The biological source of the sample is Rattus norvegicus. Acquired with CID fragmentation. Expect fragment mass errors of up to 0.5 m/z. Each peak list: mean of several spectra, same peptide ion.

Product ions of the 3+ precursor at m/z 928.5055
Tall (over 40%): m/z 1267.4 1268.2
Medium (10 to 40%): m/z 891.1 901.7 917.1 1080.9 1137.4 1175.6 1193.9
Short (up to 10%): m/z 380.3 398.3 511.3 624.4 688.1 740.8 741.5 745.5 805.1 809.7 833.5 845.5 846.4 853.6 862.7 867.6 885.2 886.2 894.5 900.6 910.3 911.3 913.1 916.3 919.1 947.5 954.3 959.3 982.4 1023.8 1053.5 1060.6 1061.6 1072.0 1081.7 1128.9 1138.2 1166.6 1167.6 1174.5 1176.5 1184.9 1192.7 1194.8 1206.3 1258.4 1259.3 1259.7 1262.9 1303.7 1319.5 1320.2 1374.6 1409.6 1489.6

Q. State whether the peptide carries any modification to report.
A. No, there is none to report.

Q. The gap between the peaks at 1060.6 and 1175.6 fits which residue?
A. gap=115.0; residue=aspartate (D); residue mass=115.0

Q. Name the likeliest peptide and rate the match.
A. IHFLLNEDALKDAKDLTFYYLIK - very high

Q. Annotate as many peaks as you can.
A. 398.3: b3 | 511.3: b4 | 624.4: b5 | 688.1: y11++ | 745.5: y12++ | 805.1: b14++ | 809.7: y13++ | 867.6: b7 | 891.1: y22+++ | 901.7: y15++ | 919.1: b16++ | 947.5: y7 | 959.3: y16++ | 982.4: b8 | 1023.8: y17++ | 1053.5: b9 | 1060.6: y8 | 1061.6: y8 M+1 | 1080.9: y18++ | 1137.4: y19++ | 1166.6: b10 | 1167.6: b10 M+1 | 1175.6: y9 | 1176.5: y9 M+1 | 1193.9: y20++ | 1206.3: b20++ | 1258.4: y21-H2O++ | 1267.4: y21++ | 1303.7: y10 | 1409.6: b12

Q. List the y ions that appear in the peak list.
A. y7, y8, y9, y10, y11, y12, y13, y15, y16, y17, y18, y19, y20, y21 and y22.

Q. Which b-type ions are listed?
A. b3, b4, b5, b7, b8, b9, b10, b12, b14, b16 and b20.

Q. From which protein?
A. Alpha-1-macroglobulin (A1m, Q63041), residues 477 to 499.

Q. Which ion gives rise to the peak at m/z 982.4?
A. mz=982.4; ion=b8; description=the first 8 residues (IHFLLNED), charge 1+